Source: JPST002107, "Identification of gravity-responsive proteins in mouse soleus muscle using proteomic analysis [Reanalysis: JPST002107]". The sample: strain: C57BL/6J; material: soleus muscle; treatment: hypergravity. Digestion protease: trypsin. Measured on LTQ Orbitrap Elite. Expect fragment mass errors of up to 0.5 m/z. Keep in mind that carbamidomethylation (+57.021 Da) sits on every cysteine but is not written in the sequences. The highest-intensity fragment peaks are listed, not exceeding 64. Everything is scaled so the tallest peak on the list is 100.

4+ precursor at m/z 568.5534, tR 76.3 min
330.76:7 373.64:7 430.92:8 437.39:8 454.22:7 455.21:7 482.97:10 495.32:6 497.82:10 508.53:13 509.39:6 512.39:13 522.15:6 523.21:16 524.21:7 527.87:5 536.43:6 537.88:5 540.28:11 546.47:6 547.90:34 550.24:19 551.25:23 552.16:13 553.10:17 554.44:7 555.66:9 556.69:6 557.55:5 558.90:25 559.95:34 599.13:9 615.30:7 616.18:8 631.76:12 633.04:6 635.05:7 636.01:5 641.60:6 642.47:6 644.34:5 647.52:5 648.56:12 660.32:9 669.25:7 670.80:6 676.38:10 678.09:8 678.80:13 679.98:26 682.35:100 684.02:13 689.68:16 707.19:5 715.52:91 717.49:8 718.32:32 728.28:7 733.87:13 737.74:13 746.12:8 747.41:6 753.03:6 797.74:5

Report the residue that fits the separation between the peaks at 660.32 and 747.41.
gap=87.09; residue=serine (S); residue mass=87.03

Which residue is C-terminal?
Arginine (R)

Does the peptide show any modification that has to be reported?
Modifications to report: none.

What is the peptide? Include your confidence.
KVSIPRDIMIEELSHFSNR
How sure: 0.99

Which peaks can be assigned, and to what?
430.92 is y7²⁺, 523.21 is y4, 524.21 is y4 isotope, 559.95 is y9²⁺, 616.18 is y10²⁺, 660.32 is y5, 715.52 is y18³⁺, 747.41 is y6

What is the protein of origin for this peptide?
Myozenin-2 (Myoz2, Q9JJW5), residues 35 to 53.

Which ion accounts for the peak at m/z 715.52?
m/z 715.52 is labelled y18³⁺, which refers to the last 18 residues (VSIPRDIMIEELSHFSNR), charge 3+.